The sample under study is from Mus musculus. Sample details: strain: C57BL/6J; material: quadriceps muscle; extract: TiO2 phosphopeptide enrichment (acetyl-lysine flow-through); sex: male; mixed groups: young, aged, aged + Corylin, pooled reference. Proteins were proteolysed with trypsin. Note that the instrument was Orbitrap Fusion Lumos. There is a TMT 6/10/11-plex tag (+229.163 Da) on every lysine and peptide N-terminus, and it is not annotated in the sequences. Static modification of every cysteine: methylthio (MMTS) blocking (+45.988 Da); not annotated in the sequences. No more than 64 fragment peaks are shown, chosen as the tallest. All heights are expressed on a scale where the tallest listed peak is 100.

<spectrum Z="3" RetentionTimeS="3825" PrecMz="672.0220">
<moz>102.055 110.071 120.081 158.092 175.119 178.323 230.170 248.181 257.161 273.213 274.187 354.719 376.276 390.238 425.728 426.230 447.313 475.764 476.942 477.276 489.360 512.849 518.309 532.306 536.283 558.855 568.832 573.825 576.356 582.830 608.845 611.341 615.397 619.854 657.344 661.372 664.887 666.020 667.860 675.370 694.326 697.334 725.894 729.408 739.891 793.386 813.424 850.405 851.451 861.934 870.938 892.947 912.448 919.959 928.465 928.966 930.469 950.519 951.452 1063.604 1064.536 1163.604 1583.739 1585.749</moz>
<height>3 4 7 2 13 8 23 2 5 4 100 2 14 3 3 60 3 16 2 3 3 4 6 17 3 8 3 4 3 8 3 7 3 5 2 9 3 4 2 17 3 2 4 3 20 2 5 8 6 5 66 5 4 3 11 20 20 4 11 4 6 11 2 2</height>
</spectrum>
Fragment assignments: Imm-E = 102.055, Imm-F = 120.081, y1-NH3+ = 158.092, y1+ = 175.119, intact tag = 230.170, y2-NH3+ = 257.161, y2+ = 274.187, b3++ = 426.230, b4++ = 475.764, b5++ = 532.306, y4+ = 536.283, b6-H2O++ = 573.825, b6++ = 582.830, b7++ = 611.341, precursor-H2O+++ = 666.020, b8++ = 675.370, b9++ = 739.891, y6+ = 793.386, b10++ = 813.424, y7+ = 850.405, b3+ = 851.451, b11-H2O++ = 861.934, b11++ = 870.938, b4+ = 950.519, y8+ = 951.452, b5+ = 1063.604, y9+ = 1064.536, y10+ = 1163.604
Peptide call: CKDVLTGQEFDVR, confident
Mods: only the fixed ones | Elemental formula: C81[13C]8H146N20[15N]2O26S2 | Precursor error: +0.6 ppm | Explained intensity: 71% | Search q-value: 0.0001 | Source protein: Glycerol-3-phosphate dehydrogenase, mitochondrial (Gpd2, Q64521) | Location: 270-282 | Species: Mus musculus | Order not shown by the fragments: C1-D3